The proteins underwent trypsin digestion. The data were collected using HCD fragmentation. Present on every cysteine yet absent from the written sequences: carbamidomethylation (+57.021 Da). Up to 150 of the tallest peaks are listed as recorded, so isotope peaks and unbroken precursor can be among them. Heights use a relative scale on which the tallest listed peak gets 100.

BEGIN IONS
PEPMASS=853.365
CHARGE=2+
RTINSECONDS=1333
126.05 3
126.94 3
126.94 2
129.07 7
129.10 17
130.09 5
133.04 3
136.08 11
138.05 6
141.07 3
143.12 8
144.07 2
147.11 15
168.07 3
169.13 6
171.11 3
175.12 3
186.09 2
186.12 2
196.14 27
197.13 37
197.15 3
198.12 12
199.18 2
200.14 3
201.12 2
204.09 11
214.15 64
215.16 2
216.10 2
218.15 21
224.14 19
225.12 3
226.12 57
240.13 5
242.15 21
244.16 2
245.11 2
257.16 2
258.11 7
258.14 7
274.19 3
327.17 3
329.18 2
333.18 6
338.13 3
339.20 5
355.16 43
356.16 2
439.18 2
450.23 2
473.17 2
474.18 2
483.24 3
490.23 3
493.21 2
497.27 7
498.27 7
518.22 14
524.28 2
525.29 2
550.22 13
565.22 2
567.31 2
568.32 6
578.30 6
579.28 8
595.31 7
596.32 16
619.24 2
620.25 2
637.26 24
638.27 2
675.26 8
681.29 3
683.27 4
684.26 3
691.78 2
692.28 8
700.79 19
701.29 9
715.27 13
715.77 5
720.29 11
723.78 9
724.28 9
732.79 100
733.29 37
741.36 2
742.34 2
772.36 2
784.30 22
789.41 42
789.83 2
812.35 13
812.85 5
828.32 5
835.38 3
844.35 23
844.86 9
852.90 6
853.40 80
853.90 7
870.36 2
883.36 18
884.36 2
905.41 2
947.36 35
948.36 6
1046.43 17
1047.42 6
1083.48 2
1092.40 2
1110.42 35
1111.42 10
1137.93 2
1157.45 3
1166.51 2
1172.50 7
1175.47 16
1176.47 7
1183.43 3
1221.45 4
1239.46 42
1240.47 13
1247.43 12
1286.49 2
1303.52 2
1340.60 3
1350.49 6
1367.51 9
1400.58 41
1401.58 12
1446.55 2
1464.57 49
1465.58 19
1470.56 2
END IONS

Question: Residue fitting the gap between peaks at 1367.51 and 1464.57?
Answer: The gap comes to 97.06. The residue that fits is proline (P), residue mass 97.05.

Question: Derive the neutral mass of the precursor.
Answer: 1704.715 Da, obtained as 2 × (m/z − 1.00728).

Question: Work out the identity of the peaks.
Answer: y1 +K at 147.11, y2 +A at 218.15, y3 +D at 333.18, y4 +C at 493.21, y5 +G at 550.22, y6 +S at 637.26, y7 +M(ox) at 784.30, y8 +Y at 947.36, y9 +Y at 1110.42, y10 +E at 1239.46, y11 +Q at 1367.51, y12 +P at 1464.57, y12^2 at 732.79, b2 +QL at 242.15, b3 +P at 339.20, y1-H2O at 129.10, y1-NH3 at 130.09, y2-H2O at 200.14, y2-NH3 at 201.12, y6-H2O at 619.24, y7-CH4SO at 720.29, y8-CH4SO at 883.36, y9-CH4SO at 1046.43, y9-H2O at 1092.40, y10-CH4SO at 1175.47, y10-H2O at 1221.45, y11-CH4SO at 1303.52, y11-NH3 at 1350.49, y11-H2O^2 at 675.26, y12-CH4SO at 1400.58, y12-CH4SO^2 at 700.79, y12-H2O^2 at 723.78, b2-H2O at 224.14, b2-NH3 at 225.12, b4-NH3 at 450.23, b5-NH3 at 579.28, b6-H2O at 741.36, b6-NH3 at 742.34, b7-NH3 at 905.41, b12-H2O at 1470.56, a2 at 214.15, precursor-H2O^2 at 844.35, internal-PQ-CO at 198.12, internal-PQ at 226.12, internal-QE at 258.11, internal-PQE at 355.16, internal-PQEY at 518.22, internal-PQEYY at 681.29, internal-PQEYYM(ox) at 828.32, immonium C(cam) at 133.04, immonium Y at 136.08, a2 13C at 215.16, internal-PQE 13C at 356.16, y6-H2O 13C at 620.25, y6 13C at 638.27, y12-CH4SO^2 13C at 701.29, y12-H2O^2 13C at 724.28, y12^2 13C at 733.29, y8-CH4SO 13C at 884.36, y8 13C at 948.36, y9-CH4SO 13C at 1047.42, y9 13C at 1111.42, y10-CH4SO 13C at 1176.47, y10 13C at 1240.47, y12-CH4SO 13C at 1401.58, y12 13C at 1465.58

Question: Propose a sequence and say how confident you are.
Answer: QLPQEYYM(ox)SGCDAK - 0.99